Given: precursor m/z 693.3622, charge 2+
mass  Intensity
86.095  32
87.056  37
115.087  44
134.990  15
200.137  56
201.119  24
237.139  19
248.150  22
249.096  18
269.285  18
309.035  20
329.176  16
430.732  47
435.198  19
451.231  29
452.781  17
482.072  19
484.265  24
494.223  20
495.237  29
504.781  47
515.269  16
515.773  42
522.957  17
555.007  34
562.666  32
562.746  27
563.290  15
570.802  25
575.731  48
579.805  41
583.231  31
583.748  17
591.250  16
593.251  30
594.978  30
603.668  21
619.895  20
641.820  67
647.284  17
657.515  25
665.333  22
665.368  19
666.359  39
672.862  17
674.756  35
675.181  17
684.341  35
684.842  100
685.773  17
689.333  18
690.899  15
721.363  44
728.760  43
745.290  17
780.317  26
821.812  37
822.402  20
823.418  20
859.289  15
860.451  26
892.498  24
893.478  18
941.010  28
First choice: NLEHNITIFER
Posterior probability: 99%
Lower-ranked matches: none
Mods: none | Theoretical neutral mass: 1384.7099 Da | Bonds covered: 6 of 10 | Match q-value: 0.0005
Marked peaks: 451.231 y3, 665.368 y5, 892.498 y7, 515.269 y8++, 579.805 y9++, 721.363 b6, 822.402 b7, 570.802 y9-H2O++, 591.250 b5-NH3, 87.056 a1, 200.137 a2, 329.176 a3, 684.842 parent-NH3++, 86.095 imm(L/I)

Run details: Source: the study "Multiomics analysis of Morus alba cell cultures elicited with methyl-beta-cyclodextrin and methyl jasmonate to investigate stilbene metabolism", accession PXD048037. Sample origin: Morus alba. Conditions of this sample: material: suspension culture cells; extract: total protein, phenol extraction, tryptic digest; time: 72 h. The proteins underwent trypsin digestion. Recorded with CID fragmentation (instrument: 6550 iFunnel Q-TOF LC/MS).